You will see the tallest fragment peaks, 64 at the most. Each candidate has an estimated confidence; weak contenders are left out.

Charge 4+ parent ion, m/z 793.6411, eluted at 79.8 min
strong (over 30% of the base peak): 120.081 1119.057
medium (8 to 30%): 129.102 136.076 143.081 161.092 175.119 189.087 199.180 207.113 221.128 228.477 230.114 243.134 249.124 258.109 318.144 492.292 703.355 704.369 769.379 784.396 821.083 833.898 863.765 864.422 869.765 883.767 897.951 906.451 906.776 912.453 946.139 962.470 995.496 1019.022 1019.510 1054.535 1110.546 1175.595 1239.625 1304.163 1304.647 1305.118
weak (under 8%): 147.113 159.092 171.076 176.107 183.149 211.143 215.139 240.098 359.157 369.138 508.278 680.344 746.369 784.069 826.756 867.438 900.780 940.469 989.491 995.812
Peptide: TSFTQEQIEALEKEFERTHYPDVFAR (prob. 0.99)
Molecular formula: C142H211N37O46
Explained intensity: 67%
Backbone bonds with an ion: 17 of 25
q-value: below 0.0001
From protein: Paired box protein Pax-6 (PAX6, P26367)
Protein positions: 215-240
Species: Homo sapiens
Measured neutral mass: 3170.535 Da
Order not fixed by the main ion series: T1-S2, F15-H19, P21-D22, V23-A25
Identified fragments:
mz,ion
120.081,imm(F)
1119.057,y18++
161.092,a2
1054.535,y17++
1175.595,y19++
189.087,b2
492.292,y4
962.470,y15++
230.114,internal TQ
897.951,y14++
318.144,b3-H2O
1239.625,y20++
1304.163,y21++
1019.022,y16++
136.076,imm(Y)
946.139,y23+++
704.369,y6
869.765,y21+++
833.898,y13++
769.379,y12++
175.119,y1
258.109,internal QE
221.128,internal FT-CO
912.453,y22+++
1110.546,y18-NH3++
703.355,y17+++
249.124,internal FT
243.134,internal IE
359.157,internal TQE
746.369,y18+++
867.438,y7
171.076,b2-H2O
784.069,y19+++
215.139,internal IE-CO
240.098,internal QE-H2O
826.756,y20+++

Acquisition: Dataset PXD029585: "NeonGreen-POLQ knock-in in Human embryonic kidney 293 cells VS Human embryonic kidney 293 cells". The sample comes from Homo sapiens. Sample conditions: strain: HEK-293T; material: nuclear extract; extract: mNeonGreen-Trap immunoprecipitation. The digest was prepared with trypsin. The instrument was Orbitrap Exploris 480, and the fragmentation method was HCD.